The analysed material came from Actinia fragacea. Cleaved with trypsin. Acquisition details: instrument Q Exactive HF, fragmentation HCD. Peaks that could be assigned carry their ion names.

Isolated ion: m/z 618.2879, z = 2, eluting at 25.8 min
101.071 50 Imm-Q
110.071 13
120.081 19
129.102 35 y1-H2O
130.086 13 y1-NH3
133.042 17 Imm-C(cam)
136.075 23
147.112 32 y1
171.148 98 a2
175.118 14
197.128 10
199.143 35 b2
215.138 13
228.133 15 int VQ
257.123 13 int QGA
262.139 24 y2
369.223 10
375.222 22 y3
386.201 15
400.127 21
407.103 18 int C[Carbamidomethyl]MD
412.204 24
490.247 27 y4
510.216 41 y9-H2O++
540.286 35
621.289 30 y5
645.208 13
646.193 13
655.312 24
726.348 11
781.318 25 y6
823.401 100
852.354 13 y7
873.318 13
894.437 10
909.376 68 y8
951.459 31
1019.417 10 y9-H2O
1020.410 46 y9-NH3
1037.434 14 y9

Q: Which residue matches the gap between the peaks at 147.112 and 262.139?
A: The gap equals 115.027 and corresponds to aspartate (D), which has a residue mass of 115.027.

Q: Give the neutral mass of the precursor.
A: 1234.561 Da, obtained as 2 × (m/z − 1.00728).

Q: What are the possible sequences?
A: VVQGAC[Carbamidomethyl]MDLDK 99%